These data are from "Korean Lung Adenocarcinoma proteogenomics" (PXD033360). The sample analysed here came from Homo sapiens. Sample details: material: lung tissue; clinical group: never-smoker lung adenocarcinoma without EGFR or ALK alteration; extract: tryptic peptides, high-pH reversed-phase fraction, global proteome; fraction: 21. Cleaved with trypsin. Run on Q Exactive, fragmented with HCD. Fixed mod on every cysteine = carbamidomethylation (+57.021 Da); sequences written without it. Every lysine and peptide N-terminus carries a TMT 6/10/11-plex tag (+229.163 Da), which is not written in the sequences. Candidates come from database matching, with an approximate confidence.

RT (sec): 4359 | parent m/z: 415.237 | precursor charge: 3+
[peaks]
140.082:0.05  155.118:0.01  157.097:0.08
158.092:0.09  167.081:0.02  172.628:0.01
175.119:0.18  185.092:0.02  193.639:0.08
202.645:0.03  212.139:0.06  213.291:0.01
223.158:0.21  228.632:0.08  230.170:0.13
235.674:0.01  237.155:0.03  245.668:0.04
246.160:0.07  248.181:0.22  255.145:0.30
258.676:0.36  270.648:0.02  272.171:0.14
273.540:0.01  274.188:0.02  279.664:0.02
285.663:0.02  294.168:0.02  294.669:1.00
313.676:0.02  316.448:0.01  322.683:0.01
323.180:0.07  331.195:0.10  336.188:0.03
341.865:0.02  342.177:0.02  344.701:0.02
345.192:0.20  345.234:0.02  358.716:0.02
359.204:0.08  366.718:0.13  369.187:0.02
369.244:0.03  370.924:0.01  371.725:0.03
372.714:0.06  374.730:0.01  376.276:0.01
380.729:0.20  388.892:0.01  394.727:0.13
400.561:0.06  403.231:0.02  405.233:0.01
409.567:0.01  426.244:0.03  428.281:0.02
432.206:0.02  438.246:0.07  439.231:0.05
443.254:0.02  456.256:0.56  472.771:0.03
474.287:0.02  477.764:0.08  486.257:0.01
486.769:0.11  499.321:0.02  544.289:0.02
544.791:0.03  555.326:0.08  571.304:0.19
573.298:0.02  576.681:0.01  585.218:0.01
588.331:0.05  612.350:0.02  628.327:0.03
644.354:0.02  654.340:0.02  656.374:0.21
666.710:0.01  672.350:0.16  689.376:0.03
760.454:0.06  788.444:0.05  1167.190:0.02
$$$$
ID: RSDSLSPPR, confident
Share of listed intensity explained: 55%
Source protein: LIM and calponin homology domains-containing protein 1 (LIMCH1, Q9UPQ0)
Taxon: Homo sapiens
Neutral mass: 1242.689 Da
Marked peaks:
157.097: internal SP-CO
158.092: y1-NH3
167.081: internal SP-H2O
175.119: y1
185.092: internal SP
193.639: b1²⁺
228.632: y4²⁺
230.170: intact tag
237.155: b2²⁺
255.145: y2-NH3
272.171: y2
285.663: b3-H2O²⁺
294.669: b3²⁺
394.727: b5²⁺
438.246: b6²⁺
439.231: y4-NH3
456.256: y4
477.764: b7-H2O²⁺
486.769: b7²⁺
571.304: b3-NH3
588.331: b3
656.374: y6
760.454: a5
788.444: b5